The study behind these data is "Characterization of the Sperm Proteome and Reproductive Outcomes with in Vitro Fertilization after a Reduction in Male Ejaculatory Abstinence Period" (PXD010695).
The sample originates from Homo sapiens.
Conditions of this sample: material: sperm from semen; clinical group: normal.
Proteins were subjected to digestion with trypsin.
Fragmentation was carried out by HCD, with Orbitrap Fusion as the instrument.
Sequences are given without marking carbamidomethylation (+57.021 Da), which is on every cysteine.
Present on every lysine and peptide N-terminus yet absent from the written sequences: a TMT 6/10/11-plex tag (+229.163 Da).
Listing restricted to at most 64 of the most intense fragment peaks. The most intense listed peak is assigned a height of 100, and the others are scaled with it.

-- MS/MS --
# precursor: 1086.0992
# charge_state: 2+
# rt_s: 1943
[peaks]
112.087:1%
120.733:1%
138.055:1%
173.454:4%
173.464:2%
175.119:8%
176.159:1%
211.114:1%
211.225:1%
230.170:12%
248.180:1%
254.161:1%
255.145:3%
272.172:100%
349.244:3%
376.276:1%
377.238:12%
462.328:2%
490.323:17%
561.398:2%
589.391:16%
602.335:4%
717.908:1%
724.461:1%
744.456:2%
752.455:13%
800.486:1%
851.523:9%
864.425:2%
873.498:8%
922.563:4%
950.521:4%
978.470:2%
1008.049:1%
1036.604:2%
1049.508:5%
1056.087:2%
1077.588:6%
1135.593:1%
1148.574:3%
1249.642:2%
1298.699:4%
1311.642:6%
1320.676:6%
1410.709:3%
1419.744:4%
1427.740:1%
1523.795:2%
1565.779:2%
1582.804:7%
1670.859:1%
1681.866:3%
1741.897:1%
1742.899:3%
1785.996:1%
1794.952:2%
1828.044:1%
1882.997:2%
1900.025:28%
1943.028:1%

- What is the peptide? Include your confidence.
  FLVYVANFDEKDPR (firm)

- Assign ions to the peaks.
  - 175.119: y1
- 272.172: y2
- 744.456: y4
- 873.498: y5
- 1135.593: y7
- 1249.642: y8
- 1320.676: y9
- 1419.744: y10
- 1582.804: y11
- 1681.866: y12
- 1794.952: y13
- 377.238: b1
- 490.323: b2
- 589.391: b3
- 752.455: b4
- 851.523: b5
- 922.563: b6
- 1036.604: b7
- 1298.699: b9
- 1427.740: b10
- 1900.025: b12
- 950.521: b12++
- 254.161: y2-H2O
- 255.145: y2-NH3
- 1565.779: y11-NH3
- 1410.709: b10-NH3
- 1882.997: b12-NH3
- 349.244: a1
- 462.328: a2
- 561.398: a3
- 724.461: a4
- 1077.588: prec-NH3++
- 602.335: int. DEK
- 112.087: Imm-R-NH3
- 230.170: intact tag